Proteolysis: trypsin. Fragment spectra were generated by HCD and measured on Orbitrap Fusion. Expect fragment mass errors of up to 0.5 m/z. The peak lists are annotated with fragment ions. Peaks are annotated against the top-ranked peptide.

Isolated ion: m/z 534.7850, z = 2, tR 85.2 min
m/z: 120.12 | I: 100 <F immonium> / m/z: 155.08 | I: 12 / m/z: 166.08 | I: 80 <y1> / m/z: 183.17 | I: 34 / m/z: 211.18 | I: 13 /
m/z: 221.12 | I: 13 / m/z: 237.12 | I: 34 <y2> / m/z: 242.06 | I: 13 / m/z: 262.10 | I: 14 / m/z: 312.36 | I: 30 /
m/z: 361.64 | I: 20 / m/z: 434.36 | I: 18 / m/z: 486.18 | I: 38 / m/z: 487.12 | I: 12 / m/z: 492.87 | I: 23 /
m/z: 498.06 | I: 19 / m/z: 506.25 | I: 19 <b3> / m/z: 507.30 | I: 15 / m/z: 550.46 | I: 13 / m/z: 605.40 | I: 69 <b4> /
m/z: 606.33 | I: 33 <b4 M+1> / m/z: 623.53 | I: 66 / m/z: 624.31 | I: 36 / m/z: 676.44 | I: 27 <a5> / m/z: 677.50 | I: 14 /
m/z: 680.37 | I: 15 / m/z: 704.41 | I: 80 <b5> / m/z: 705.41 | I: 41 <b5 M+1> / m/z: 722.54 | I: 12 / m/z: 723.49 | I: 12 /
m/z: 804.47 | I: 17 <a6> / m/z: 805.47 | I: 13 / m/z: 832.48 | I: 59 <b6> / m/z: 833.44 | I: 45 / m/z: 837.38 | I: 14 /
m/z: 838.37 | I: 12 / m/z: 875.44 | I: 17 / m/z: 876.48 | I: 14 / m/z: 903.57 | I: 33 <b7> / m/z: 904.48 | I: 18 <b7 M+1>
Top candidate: RWYVVQAF
P(correct): 0.98
Mods: none
Theoretical neutral mass: 1067.5553 Da
Intensity explained: 52%
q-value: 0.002
Precursor neutral mass: 1067.555 Da
Specificity: one end was not made by the enzyme
Residues whose order the peaks leave open: R1-Y3